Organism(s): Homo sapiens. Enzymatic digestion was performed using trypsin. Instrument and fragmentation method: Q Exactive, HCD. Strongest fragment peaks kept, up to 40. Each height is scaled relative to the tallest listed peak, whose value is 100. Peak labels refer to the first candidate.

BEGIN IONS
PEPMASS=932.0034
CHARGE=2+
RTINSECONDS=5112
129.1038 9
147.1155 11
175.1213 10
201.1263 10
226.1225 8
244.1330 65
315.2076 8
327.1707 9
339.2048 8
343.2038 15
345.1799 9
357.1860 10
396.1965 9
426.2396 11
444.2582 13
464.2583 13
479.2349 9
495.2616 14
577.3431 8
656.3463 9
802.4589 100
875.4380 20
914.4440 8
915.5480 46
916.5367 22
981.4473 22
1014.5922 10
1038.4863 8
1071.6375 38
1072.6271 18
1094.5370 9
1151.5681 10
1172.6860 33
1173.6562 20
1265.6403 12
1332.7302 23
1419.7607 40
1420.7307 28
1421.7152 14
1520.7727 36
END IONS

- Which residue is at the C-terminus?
  Lysine, K.

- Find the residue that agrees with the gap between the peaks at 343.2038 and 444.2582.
  Gap: 101.0544 | Match: threonine (T) | Residue mass: 101.0477

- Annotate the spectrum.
  y1-H2O+ 129.1038
y1+ 147.1155
int(VT) 201.1263
b3-H2O+ 226.1225
b3+ 244.1330
a4+ 315.2076
int(LPQ) 339.2048
b4+ 343.2038
b5-H2O+ 426.2396
b5+ 444.2582
y4+ 464.2583
y5+ 577.3431
y7+ 802.4589
y8+ 915.5480
y9+ 1014.5922
y10+ 1071.6375
y11+ 1172.6860
y12+ 1332.7302
y13+ 1419.7607
y14+ 1520.7727

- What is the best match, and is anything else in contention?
  1. SGVVTSC(cam)TGVLPQLSMVK, 0.99

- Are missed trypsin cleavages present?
  None were missed.

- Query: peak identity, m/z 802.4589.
  You are looking at y7+ at m/z 802.4589, which corresponds to the last 7 residues (PQLSMVK), charge 1+.

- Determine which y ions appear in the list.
  y1, y4, y5, y7, y8, y9, y10, y11, y12, y13 and y14.

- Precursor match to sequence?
  By calculation the m/z is 931.9894, which means an error of +15.1 ppm.